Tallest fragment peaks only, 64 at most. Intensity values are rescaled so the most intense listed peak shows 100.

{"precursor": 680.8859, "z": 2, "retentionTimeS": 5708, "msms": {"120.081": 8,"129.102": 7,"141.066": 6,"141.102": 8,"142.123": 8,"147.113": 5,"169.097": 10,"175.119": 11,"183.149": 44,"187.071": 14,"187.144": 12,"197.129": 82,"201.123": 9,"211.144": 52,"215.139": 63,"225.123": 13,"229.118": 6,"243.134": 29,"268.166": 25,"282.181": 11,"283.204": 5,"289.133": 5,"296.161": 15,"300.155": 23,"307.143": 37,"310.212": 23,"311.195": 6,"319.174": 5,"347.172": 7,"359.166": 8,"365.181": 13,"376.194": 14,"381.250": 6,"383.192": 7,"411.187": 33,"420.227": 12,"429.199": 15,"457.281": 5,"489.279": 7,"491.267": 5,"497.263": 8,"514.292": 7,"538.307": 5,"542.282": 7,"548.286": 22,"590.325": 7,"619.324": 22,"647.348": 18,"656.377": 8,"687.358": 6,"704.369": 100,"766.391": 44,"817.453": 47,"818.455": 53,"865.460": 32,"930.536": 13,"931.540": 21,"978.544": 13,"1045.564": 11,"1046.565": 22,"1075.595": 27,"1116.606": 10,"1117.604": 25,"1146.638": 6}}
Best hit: ITAPLVFAGAIC[Carbamidomethyl]K, probability 99%
Modifications: carbamidomethylation on C12
Molecular formula: C63H105N15O16S
Monoisotopic mass: 1359.7584 Da
Precursor error: -0.9 ppm
Explained intensity: 40%
Bonds covered: 11 of 12
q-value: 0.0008
Neutral mass: 1359.757 Da
Ion assignments: 197.129: b(2)-H2O+; 215.139: b(2)+; 766.391: y(7)+; 307.143: y(2)+; 865.460: y(8)+; 1075.595: y(10)+; 268.166: b(3)-H2O+; 310.212: PLV internal; 548.286: y(5)+; 619.324: y(6)+; 978.544: y(9)+; 187.144: a(2)+; 420.227: y(3)+; 282.181: APL internal; 120.081: F immonium; 347.172: FAGA internal; 129.102: y(1)-H2O+; 1146.638: y(11)+; 381.250: APLV internal; 457.281: PLVF internal; 147.113: y(1)+; 538.307: y(10)++; 491.267: y(4)+; 289.133: y(2)-H2O+
Probably co-isolated: ELADLLGGTIGGSR (2+), giving 175.119: y(1)+; 243.134: b(2)+; 319.174: y(3)+; 376.194: y(4)+; 429.199: b(4)+; 489.279: y(5)+; 542.282: b(5)+; 590.325: y(6)+; 647.348: y(7)+; 704.369: y(8)+; 817.453: y(9)+; 930.536: y(10)+; 1045.564: y(11)+; 1116.606: y(12)+

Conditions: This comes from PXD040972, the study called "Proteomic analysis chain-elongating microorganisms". Sample details: organism: Clostridium kluyveri-dominated enrichment culture; material: cell pellet; medium: mineral medium. Digested with trypsin. Peptides were fragmented with HCD and the spectra were recorded on Q Exactive.